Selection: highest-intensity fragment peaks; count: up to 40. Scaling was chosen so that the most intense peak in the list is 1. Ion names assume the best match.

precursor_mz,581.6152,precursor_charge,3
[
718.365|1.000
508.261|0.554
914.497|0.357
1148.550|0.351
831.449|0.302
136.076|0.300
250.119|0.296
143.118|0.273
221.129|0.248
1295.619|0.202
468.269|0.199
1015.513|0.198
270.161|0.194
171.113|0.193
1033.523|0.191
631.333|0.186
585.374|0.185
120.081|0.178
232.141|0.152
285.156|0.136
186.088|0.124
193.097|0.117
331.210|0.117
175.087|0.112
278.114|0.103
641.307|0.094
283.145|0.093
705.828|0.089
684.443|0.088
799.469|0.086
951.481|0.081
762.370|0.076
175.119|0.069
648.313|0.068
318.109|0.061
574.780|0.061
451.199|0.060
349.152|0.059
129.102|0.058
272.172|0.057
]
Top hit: unknown
Neutral mass: 1741.824 Da

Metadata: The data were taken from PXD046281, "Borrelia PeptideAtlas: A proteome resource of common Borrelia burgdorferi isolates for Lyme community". The sample analysed here came from Borreliella burgdorferi. Sample conditions: run type: fraction series; strain: B31-5A4; extract: total proteome, high pH reversed-phase fractionation; fraction: fraction 14.